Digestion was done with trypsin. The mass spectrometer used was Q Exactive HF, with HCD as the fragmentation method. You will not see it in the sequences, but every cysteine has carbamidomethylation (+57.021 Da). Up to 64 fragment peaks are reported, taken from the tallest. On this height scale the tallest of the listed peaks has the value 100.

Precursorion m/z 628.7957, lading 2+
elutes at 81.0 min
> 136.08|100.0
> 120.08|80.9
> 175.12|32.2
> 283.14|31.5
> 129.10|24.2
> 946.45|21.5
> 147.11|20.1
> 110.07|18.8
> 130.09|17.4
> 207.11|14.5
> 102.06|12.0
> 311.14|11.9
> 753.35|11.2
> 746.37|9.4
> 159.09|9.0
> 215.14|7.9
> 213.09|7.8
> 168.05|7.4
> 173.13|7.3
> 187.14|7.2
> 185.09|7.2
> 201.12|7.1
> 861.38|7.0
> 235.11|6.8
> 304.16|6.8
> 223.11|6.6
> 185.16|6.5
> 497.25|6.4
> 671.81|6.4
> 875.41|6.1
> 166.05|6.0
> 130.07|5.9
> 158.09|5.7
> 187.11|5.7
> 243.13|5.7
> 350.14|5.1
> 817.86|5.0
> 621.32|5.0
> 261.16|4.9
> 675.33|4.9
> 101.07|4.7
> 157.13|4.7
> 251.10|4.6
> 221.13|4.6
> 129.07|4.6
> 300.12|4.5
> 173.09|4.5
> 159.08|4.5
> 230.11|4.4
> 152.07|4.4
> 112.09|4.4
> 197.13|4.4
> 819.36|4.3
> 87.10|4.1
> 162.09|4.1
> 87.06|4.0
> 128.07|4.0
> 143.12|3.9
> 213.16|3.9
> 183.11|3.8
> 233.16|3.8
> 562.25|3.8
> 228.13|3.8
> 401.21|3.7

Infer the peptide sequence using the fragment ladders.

Given a precursor m/z of 628.7957 and a charge of 2+, the neutral mass equals 1255.577 Da.

The y series goes from the C-terminus, and its starting value is water plus a proton (19.018):
y1 175.12: +156.10 = R
y2 304.16: +129.04 = E
y4 562.25: +258.09 = a mass that would fit E + E
y5 675.33: +113.08 = L/I
y6 746.37: +71.04 = A
y7 875.41: +129.04 = E
y8 946.45: +71.04 = A
The gap from the last y ion to the whole peptide (MH+) is 310.13, which corresponds to a gap that may be F + Y (this step gives no order)

That gives {310.13}AEAL{258.09}ER; these steps do not settle the rest. L stands for leucine or isoleucine, which have the same mass.

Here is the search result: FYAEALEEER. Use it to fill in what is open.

The gap of 310.13 is FY, calculated 310.132.
The gap of 258.09 is EE, calculated 258.085.
The whole peptide comes to 1255.572 Da, against 1255.577 measured.

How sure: 99%
Interpreted peaks:
y1	175.12
y2	304.16
y4	562.25
y5	675.33
y6	746.37
y7	875.41
y8	946.45
b2	311.14
y1-NH3	158.09
a2	283.14
internal YA-CO	207.11
internal LE-CO	215.14
internal YA	235.11
internal LE	243.13
immonium E	102.06
immonium R-NH3	112.09
immonium F	120.08
immonium Y	136.08